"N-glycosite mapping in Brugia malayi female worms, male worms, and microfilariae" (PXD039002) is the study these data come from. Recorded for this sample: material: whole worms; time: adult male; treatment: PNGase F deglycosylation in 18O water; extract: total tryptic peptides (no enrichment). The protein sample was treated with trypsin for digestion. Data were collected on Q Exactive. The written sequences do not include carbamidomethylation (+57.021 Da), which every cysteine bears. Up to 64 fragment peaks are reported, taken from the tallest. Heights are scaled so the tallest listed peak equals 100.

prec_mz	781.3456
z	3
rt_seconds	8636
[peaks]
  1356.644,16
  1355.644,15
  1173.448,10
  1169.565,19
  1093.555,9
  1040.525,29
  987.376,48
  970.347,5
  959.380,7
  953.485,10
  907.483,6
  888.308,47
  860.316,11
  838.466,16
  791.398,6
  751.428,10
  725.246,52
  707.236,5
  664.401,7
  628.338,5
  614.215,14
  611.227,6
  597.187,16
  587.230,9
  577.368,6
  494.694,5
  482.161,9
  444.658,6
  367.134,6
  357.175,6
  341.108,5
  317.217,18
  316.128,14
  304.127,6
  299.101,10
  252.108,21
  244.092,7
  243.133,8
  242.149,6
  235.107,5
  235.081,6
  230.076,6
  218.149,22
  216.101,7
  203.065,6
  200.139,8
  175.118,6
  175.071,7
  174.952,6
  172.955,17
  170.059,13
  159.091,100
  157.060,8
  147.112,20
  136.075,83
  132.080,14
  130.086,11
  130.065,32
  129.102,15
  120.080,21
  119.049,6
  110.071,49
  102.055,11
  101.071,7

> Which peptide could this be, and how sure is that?
- HNDDDQYVWESDSSSFIVAK (secure)

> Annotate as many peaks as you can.
* 147.112 = y1 +K
* 218.149 = y2 +A
* 317.217 = y3 +V
* 577.368 = y5 +FI
* 664.401 = y6 +S
* 751.428 = y7 +S
* 838.466 = y8 +S
* 953.485 = y9 +D
* 1040.525 = y10 +S
* 1169.565 = y11 +E
* 1355.644 = y12 +W
* 252.108 = b2 +HN
* 367.134 = b3 +D
* 482.161 = b4 +D
* 597.187 = b5 +D
* 725.246 = b6 +Q
* 888.308 = b7 +Y
* 444.658 = b7++
* 987.376 = b8 +V
* 1173.448 = b9 +W
* 587.230 = b9++
* 129.102 = y1-H2O
* 130.086 = y1-NH3
* 200.139 = y2-H2O
* 235.081 = b2-NH3
* 707.236 = b6-H2O
* 970.347 = b8-NH3
* 860.316 = a7
* 959.380 = a8
* 157.060 = int SS-H2O
* 175.071 = int SS
* 203.065 = int SD
* 230.076 = int ND
* 235.107 = int SF
* 244.092 = int DQ
* 316.128 = int WE
* 101.071 = imm. Q
* 102.055 = imm. E
* 110.071 = imm. H
* 120.080 = imm. F
* 136.075 = imm. Y
* 159.091 = imm. W
* 1356.644 = y12 isotope

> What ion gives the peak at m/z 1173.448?
The signal at m/z 1173.448 is annotated b9: the first 9 residues (HNDDDQYVW), charge 1+.

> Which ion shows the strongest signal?
For m/z 159.091, the assignment is imm. W: the immonium ion of tryptophan.

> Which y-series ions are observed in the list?
y1, y2, y3, y5, y6, y7, y8, y9, y10, y11 and y12.

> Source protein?
BMA-ENPL-1, isoform b (bma-enpl-1, A0A1P6C609), residues 223 to 242.